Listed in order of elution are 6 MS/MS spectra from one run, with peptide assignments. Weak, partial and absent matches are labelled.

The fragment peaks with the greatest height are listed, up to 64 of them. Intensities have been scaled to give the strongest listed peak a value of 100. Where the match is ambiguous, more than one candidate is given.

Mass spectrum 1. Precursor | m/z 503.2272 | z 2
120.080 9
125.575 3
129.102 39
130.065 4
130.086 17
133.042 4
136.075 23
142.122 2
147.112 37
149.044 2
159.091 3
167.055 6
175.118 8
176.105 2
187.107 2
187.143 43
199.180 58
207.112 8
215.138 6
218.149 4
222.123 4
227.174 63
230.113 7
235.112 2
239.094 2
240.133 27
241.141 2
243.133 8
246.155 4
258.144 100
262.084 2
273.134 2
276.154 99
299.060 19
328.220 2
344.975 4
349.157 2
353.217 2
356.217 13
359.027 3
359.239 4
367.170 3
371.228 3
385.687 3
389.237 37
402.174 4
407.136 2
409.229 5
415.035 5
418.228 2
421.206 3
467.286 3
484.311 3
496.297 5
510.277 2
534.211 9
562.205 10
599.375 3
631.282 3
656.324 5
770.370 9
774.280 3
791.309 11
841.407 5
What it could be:
1. TIC[Carbamidomethyl]TYHPN 30%
Annotated peaks: a2 at 187.143 | immonium Y at 136.075 | y6 at 791.309 | y2 at 230.113 | b2 at 215.138 | immonium C(cam) at 133.042 | y5 at 631.282 | y3 at 367.170 | y6-NH3 at 774.280

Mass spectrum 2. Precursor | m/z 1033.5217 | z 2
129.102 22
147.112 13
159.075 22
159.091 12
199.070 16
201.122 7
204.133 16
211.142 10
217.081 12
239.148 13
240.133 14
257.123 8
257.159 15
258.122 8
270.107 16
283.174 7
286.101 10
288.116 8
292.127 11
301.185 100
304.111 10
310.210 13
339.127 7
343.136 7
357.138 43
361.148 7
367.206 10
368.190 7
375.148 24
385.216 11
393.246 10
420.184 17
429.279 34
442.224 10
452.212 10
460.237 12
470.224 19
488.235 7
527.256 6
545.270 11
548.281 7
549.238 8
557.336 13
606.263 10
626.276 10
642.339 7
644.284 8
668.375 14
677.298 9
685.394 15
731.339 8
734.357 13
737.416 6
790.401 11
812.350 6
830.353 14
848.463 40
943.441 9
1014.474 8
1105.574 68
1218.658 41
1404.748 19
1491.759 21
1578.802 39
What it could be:
1. ASQ[Deamidated]SISSWLAWYQQKPGK 99%
Formula: C95H140N24O28 | From protein: Immunoglobulin kappa variable 1-5 (IGKV1-5, P01602) | Order not fixed by the main ion series: A1-S2, A10-W11
Annotated peaks: y3 at 301.185 | y9 at 1105.574 | b4-H2O at 357.138 | y10 at 1218.658 | y7 at 848.463 | y13 at 1578.802 | y4 at 429.279 | b4 at 375.148 | y1-H2O at 129.102 | b2 at 159.075 | y12 at 1491.759 | y11 at 1404.748 | b5-H2O at 470.224 | internal-YQQ at 420.184 | b3-H2O at 270.107 | y2 at 204.133 | internal-SQ[Deamidated]-H2O at 199.070 | internal-QK at 257.159 | y6 at 685.394 | y6-NH3 at 668.375 | b8-H2O at 830.353 | y5 at 557.336 | y1 at 147.112 | a5 at 460.237 | internal-SQ[Deamidated] at 217.081 | immonium W at 159.091 | internal-QQK at 385.216 | internal-YQ at 292.127 | internal-WYQQ at 606.263 | internal-SQ[Deamidated]S at 304.111 | internal-SQ[Deamidated]S-H2O at 286.101 | b9-H2O at 943.441 | b10-H2O at 1014.474 | internal-QQ at 257.123 | internal-AW at 258.122 | b3 at 288.116 | b7-H2O at 644.284 | y3-H2O at 283.174 | internal-SSW at 361.148 | internal-SSW-H2O at 343.136 | internal-YQQK at 548.281 | internal-SI at 201.122 | b5 at 488.235

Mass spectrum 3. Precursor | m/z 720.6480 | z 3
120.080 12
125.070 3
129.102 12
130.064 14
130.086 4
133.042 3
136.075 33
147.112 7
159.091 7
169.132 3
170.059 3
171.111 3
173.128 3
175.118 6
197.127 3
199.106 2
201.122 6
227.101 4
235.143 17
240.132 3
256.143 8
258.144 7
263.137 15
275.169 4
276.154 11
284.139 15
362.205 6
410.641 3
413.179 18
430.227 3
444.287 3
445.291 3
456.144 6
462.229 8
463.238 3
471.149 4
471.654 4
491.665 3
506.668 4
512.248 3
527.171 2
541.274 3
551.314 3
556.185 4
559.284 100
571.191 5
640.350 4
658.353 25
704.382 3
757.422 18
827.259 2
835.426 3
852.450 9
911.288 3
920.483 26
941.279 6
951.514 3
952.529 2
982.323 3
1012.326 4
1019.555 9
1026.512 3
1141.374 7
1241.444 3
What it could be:
1. LGQSLDC[Carbamidomethyl]NAEVYVVPWEK with an iron(III) ion in place of three protons (+52.911 Da) (unlocalised) 90%
From protein: Kininogen-1 (KNG1, P01042)
Annotated peaks: y4 at 559.284 | immonium Y at 136.075 | y7 at 920.483 | y5 at 658.353 | internal-PWE at 413.179 | y6 at 757.422 | internal-VY-CO at 235.143 | internal-VY at 263.137 | internal-PW at 284.139 | y1-H2O at 129.102 | y2 at 276.154 | y8 at 1019.555 | y3 at 462.229 | internal-PW-CO at 256.143 | b10 at 1141.374 | y2-H2O at 258.144 | immonium W at 159.091 | y1 at 147.112 | internal-SL at 201.122 | internal-VYV at 362.205 | b9 at 1012.326 | y1-NH3 at 130.086 | y4-H2O at 541.274 | internal-VPWE at 512.248 | internal-VP at 197.127 | internal-SL-CO at 173.128 | immonium C(cam) at 133.042 | b2 at 171.111 | internal-VP-CO at 169.132 | b7 at 827.259

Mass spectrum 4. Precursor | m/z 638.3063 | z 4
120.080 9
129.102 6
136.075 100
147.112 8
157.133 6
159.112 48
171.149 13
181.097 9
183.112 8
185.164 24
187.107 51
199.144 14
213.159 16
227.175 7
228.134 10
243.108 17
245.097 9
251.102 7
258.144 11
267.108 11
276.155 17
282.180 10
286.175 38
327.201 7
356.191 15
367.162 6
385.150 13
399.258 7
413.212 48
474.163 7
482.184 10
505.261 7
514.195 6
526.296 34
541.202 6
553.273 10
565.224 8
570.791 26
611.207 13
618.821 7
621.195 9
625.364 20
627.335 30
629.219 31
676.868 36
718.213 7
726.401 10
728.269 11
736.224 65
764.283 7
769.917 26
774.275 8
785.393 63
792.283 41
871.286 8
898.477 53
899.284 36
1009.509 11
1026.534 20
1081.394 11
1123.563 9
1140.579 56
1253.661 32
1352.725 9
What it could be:
1. M[Dioxidation]PC[Carbamidomethyl]AEDYLSVVLNQLC[Carbamidomethyl]VLHEK 90%
Formula: C109H176N28O36S3 | From protein: Albumin (ALB, P02768) | Order not fixed by the main ion series: M1-E5
Annotated peaks: immonium Y at 136.075 | b6 at 736.224 | y6 at 785.393 | y9 at 1140.579 | y7 at 898.477 | internal-SV at 187.107 | internal-SV-CO at 159.112 | y3 at 413.212 | internal-SVV at 286.175 | b7 at 899.284 | y11²⁺ at 676.868 | y4 at 526.296 | y10 at 1253.661 | y10²⁺ at 627.335 | y9²⁺ at 570.791 | y13²⁺ at 769.917 | internal-VL-CO at 185.164 | y5 at 625.364 | y8 at 1026.534 | y2 at 276.155 | internal-NQ at 243.108 | internal-VL at 213.159 | internal-LNQ at 356.191 | internal-VV at 199.144 | internal-VV-CO at 171.149 | b9-H2O at 1081.394 | y8-NH3 at 1009.509 | y2-H2O at 258.144 | internal-HE at 267.108 | internal-LN at 228.134 | y12²⁺ at 726.401 | b5 at 621.195 | y11 at 1352.725 | a7 at 871.286 | y1 at 147.112 | y8-NH3²⁺ at 505.261 | internal-LSVV at 399.258 | b6-H2O at 718.213 | internal-VLN at 327.201 | y10-NH3²⁺ at 618.821 | y1-H2O at 129.102

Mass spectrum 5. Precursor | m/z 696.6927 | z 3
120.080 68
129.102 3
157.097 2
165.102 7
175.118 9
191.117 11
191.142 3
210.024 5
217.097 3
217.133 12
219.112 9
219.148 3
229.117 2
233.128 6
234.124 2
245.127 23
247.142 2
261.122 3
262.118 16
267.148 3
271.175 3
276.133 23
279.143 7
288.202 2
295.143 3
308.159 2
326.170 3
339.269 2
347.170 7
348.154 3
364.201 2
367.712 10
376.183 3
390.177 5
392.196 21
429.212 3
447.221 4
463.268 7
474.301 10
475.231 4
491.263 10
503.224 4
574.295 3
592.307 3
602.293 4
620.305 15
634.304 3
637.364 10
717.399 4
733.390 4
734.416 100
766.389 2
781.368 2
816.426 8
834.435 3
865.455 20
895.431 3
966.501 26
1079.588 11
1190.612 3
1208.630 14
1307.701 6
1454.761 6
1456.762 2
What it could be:
1. [Carbamyl]-AFQPFFVELTMPYSVIR 80%
Annotated peaks: y6 at 734.416 | immonium F at 120.080 | y8 at 966.501 | internal-FQ at 276.133 | internal-PF at 245.127 | internal-PFF at 392.196 | y7 at 865.455 | b2 at 262.118 | internal-PFFVE at 620.305 | y10 at 1208.630 | internal-PF-CO at 217.133 | y9 at 1079.588 | internal-PFFV at 491.263 | y4 at 474.301 | y5 at 637.364 | y6²⁺ at 367.712 | y1 at 175.118 | y11 at 1307.701 | internal-PY-CO at 233.128 | y12 at 1454.761 | b3 at 390.177 | internal-PFFVEL at 733.390 | internal-PYSV at 447.221 | internal-FV-CO at 219.148 | internal-FF-CO at 267.148 | internal-FF at 295.143 | y10-H2O at 1190.612 | internal-PY at 261.122 | y2-NH3 at 271.175 | internal-PYS at 348.154 | internal-FVE at 376.183 | internal-VE at 229.117 | b6 at 781.368 | a2 at 234.124 | y2 at 288.202 | internal-FV at 247.142

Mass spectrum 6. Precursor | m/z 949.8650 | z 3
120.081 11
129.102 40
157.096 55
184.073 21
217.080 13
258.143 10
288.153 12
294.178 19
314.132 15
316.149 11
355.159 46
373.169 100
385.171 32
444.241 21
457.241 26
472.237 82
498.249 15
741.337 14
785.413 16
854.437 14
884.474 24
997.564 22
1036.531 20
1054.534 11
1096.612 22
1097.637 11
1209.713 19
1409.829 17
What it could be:
1. [Carbamyl]-ITDVIPSEAINELTVLVLVNTIYFK 40%
Annotated peaks: b3 at 373.169 | b4 at 472.237 | b1 at 157.096 | b3-H2O at 355.159 | a1 at 129.102 | internal-PSEA at 385.171 | y3 at 457.241 | y7 at 884.474 | y8 at 997.564 | a4 at 444.241 | y10 at 1209.713 | y2 at 294.178 | y12 at 1409.829 | y6 at 785.413 | internal-PSEAI at 498.249 | internal-PSE at 314.132 | internal-TD at 217.080 | internal-TDV at 316.149 | immonium F at 120.081 | b2 at 258.143

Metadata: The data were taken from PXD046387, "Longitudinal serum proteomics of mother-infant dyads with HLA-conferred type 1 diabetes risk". Species: Homo sapiens. Conditions of this sample: material: cord blood serum; clinical group: HLA-conferred type 1 diabetes risk; time: birth. The digest was prepared with trypsin. Note that the data were acquired on Q Exactive HF with HCD fragmentation.